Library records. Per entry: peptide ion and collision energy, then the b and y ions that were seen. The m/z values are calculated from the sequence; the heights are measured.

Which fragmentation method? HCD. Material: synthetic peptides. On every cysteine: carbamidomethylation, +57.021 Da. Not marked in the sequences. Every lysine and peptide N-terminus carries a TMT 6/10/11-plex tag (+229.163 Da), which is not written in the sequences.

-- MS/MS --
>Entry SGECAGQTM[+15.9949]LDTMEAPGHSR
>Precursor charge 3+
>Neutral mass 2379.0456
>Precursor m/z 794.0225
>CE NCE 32
175.119   7 y(1)
262.151   13 y(2)
277.146   13 y(5)²⁺
399.210   6 y(3)
456.231   10 y(4)
493.230   10 y(9)²⁺
503.266   10 b(3)
553.284   100 y(5)
607.285   10 y(11)²⁺
624.321   54 y(6)
663.297   26 b(4)
731.327   6 y(13)²⁺
734.334   51 b(5)
753.364   57 y(7)
791.356   37 b(6)
884.404   38 y(8)
919.414   56 b(7)
985.452   51 y(9)
1020.462   26 b(8)
1100.479   41 y(10)
1167.497   9 b(9)
1213.563   17 y(11)

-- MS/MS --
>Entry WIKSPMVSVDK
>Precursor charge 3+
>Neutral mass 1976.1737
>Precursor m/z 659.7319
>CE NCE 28
376.276   63 y(1)
416.250   20 b(1)
443.799   21 b(3)²⁺
487.315   61 b(4)²⁺
491.303   26 y(2)
529.334   11 b(2)
590.371   15 y(3)
601.362   72 b(6)²⁺
650.896   100 b(7)²⁺
677.403   61 y(4)
694.412   33 b(8)²⁺
724.931   22 y(9)²⁺
743.946   19 b(9)²⁺
776.472   19 y(5)
781.473   38 y(10)²⁺
801.460   64 b(10)²⁺
907.512   4 y(6)
1004.565   20 y(7)
1091.597   6 y(8)

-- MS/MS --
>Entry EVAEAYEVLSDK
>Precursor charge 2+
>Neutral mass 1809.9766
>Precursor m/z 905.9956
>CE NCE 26
359.213   32 b(1)
376.276   100 y(1)
458.281   30 b(2)
491.303   13 y(2)
529.318   21 b(3)
578.335   33 y(3)
658.361   37 b(4)
691.419   32 y(4)
729.398   28 b(5)
790.487   23 y(5)
892.461   20 b(6)
919.530   19 y(6)
1021.504   27 b(7)
1082.593   23 y(7)
1120.572   27 b(8)
1153.630   22 y(8)
1233.656   20 b(9)
1282.673   13 y(9)
1320.688   8 b(10)
1353.710   23 y(10)
1435.715   39 b(11)
1452.778   16 y(11)

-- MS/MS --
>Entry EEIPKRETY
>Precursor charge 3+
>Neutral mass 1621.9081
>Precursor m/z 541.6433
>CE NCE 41
182.081   14 y(1)
283.129   7 y(2)
359.213   31 b(1)
488.255   100 b(2)
511.795   11 y(6)²⁺
528.329   25 b(5)²⁺
568.337   14 y(7)²⁺
601.339   35 b(3)
632.859   8 y(8)²⁺
698.392   2 b(4)
1022.583   8 y(6)
1264.710   2 y(8)

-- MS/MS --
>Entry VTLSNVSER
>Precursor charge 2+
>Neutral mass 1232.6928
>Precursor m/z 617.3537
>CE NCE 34
175.119   100 y(1)
304.162   6 y(2)
329.239   67 b(1)
391.194   6 y(3)
430.286   28 b(2)
490.262   8 y(4)
543.370   25 b(3)
604.305   7 y(5)
630.402   25 b(4)
691.337   21 y(6)
744.445   58 b(5)
804.421   14 y(7)
843.514   27 b(6)
905.469   69 y(8)
930.546   15 b(7)
1059.588   25 b(8)